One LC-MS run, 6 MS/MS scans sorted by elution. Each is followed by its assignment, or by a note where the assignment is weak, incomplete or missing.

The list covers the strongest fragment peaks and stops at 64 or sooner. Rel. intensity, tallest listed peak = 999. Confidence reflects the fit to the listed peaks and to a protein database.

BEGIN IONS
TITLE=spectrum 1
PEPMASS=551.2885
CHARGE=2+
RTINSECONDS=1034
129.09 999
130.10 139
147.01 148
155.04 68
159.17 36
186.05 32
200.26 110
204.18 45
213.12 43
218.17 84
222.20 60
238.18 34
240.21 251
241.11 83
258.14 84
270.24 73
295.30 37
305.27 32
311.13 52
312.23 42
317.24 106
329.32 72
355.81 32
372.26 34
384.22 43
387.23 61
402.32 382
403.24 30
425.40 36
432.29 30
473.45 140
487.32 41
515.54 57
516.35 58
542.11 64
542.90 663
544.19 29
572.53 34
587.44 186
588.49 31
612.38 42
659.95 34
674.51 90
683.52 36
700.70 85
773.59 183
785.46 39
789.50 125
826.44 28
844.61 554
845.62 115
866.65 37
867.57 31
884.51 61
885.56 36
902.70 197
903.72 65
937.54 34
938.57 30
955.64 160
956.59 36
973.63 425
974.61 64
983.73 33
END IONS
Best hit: no confident match
Observed mass: 1100.562 Da

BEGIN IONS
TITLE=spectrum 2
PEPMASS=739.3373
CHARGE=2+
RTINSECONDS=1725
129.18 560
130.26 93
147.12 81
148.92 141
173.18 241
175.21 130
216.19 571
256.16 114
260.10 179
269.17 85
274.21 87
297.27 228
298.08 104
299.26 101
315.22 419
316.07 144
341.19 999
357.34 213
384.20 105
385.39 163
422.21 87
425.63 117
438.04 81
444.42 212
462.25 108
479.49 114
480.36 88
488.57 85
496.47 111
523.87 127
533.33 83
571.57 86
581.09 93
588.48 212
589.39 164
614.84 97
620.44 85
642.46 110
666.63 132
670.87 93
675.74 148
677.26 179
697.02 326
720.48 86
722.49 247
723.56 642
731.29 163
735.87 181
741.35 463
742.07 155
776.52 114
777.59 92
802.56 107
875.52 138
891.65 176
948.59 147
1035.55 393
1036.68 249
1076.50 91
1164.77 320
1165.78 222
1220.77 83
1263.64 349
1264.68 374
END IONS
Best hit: not identified
Observed mass: 1476.660 Da

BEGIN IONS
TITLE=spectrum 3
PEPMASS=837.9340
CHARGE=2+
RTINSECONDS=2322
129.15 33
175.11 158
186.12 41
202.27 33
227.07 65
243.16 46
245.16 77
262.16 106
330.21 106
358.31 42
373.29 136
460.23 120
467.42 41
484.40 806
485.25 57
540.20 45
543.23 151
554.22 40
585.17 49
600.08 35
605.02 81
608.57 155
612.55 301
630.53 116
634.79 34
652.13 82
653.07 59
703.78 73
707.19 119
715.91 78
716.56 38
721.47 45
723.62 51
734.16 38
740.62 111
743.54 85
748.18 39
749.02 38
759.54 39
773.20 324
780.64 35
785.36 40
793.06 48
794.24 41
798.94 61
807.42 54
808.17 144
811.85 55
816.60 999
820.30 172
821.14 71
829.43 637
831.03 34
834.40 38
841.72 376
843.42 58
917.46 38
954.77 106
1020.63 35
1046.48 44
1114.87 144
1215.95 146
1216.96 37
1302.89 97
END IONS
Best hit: no confident match
Observed mass: 1673.853 Da

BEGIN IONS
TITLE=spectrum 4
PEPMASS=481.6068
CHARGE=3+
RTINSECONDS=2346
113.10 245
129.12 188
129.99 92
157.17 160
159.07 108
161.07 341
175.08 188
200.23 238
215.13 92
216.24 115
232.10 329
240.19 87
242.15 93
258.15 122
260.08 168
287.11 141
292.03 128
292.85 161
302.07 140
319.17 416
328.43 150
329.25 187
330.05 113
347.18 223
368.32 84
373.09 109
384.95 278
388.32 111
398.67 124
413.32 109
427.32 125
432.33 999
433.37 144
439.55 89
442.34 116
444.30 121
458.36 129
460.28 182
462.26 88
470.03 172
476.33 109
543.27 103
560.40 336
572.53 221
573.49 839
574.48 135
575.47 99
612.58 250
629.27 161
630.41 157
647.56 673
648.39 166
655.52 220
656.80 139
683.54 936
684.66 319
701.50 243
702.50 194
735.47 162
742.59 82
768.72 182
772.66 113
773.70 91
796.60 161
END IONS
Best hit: LDRVGAALSQGSIR, probability 0.90
Chemical formula: C60H107N21O20 | Observed mass: 1441.799 Da | Residues whose order the peaks leave open: L1-A7, G11-I13
Assigned peaks: 157.17 = y1-H2O; 175.08 = y1; 432.33 = y4; 433.37 = y4 isotope; 442.34 = b9^2+; 560.40 = y5; 647.56 = y6; 648.39 = y6 isotope; 683.54 = b7; 684.66 = b7 isotope; 796.60 = b8

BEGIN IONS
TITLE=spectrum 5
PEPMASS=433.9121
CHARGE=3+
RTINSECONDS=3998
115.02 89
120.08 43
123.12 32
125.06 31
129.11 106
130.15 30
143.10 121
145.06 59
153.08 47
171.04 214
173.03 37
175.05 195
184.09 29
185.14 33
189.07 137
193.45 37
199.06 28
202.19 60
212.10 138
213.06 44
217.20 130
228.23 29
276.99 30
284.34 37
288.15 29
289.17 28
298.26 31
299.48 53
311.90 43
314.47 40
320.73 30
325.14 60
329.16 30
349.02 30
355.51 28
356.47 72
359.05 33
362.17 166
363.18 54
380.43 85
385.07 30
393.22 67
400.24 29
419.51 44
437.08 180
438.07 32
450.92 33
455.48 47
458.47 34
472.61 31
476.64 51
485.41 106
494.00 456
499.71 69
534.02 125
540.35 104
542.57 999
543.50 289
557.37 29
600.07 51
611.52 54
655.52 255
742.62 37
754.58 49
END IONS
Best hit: unassigned
Observed mass: 1298.714 Da

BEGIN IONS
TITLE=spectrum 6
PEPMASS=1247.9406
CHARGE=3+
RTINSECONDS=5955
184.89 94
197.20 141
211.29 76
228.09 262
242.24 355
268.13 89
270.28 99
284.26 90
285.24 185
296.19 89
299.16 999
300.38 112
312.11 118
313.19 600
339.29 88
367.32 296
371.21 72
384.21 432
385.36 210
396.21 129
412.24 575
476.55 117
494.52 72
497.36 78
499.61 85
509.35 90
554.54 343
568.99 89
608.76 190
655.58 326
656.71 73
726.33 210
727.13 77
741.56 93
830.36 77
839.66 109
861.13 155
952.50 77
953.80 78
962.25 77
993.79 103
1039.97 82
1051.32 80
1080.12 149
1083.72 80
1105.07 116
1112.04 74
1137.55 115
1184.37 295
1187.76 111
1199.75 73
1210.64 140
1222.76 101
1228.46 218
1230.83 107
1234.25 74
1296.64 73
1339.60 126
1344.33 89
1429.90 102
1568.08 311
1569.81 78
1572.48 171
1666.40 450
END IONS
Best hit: no peptide assigned
Observed mass: 3740.800 Da

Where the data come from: Species of origin: Methylorubrum extorquens PA1. Recorded for this sample: strain: PA1; material: bacterial cells. Digested with trypsin. Peptides were fragmented with HCD and the spectra were recorded on Orbitrap Fusion. The fragment scans are low resolution (about ±0.5 m/z).